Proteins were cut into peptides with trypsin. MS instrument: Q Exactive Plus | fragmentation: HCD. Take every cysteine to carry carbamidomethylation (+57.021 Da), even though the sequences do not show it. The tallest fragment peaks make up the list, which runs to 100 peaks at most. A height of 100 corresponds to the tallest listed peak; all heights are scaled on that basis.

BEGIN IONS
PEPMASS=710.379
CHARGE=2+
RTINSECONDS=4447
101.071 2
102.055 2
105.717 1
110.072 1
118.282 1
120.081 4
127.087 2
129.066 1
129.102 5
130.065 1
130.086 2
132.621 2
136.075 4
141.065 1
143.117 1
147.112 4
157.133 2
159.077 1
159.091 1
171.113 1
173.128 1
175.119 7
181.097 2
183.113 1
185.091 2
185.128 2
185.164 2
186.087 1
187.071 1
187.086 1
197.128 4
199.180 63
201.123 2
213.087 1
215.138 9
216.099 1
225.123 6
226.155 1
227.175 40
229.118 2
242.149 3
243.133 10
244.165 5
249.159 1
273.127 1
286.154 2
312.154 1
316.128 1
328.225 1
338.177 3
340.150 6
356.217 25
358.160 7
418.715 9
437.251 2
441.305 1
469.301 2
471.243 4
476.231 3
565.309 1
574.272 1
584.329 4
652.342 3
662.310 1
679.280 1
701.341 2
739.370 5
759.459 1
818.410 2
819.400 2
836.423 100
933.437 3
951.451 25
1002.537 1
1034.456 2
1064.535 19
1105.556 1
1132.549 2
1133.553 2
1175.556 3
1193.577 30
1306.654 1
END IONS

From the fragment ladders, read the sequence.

The precursor appears at m/z 710.379 with charge 2+; its neutral mass is 1418.743 Da.

y series, reading in from the C-terminus, initial value water plus a proton (19.018):
y1 175.119: +156.101 = R
y2 338.177: +163.058 = Y
y3 437.251: +99.074 = V
y4 565.309: +128.058 = Q
y5 652.342: +87.033 = S
y6 739.370: +87.028 = S
y7 836.423: +97.053 = P
y8 951.451: +115.028 = D
y9 1064.535: +113.084 = L/I
y10 1193.577: +129.042 = E
y11 1306.654: +113.077 = L/I
Step from the last y ion to MH+: 113.10 = L/I

b series from the N-terminal end, starting value H+ (1.007):
b2 227.175: +226.168 = a mass that would fit L/I + L/I
b3 356.217: +129.042 = E
b4 469.301: +113.084 = L/I
b5 584.329: +115.028 = D

Result: LIELDPSSQVYR, 1418.741 Da (calculated). The steps do not tell L from I, so the letters chosen there are not shown by the ladders.

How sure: 99%
Assignments: 836.423 is y7 | 199.180 is a2 | 227.175 is b2 | 1193.577 is y10 | 356.217 is b3 | 951.451 is y8 | 1064.535 is y9 | 243.133 is internal-IE | 215.138 is internal-IE-CO | 418.715 is y7^2 | 358.160 is internal-ELD | 175.119 is y1 | 340.150 is internal-ELD-H2O | 225.123 is internal-IE-H2O | 739.370 is y6 | 136.075 is Y immonium | 471.243 is internal-IELD | 584.329 is b5 | 933.437 is y8-H2O | 652.342 is y5 | 338.177 is y2 | 1175.556 is y10-H2O | 476.231 is y8^2 | 102.055 is E immonium | 818.410 is y7-H2O | 469.301 is b4 | 201.123 is internal-LD-CO | 819.400 is y7-NH3 | 229.118 is internal-LD | 437.251 is y3 | 101.071 is Q immonium | 185.091 is internal-PS | 1306.654 is y11 | 328.225 is a3 | 441.305 is a4 | 565.309 is y4 | 216.099 is internal-SQ | 213.087 is internal-DP | 662.310 is internal-PSSQVY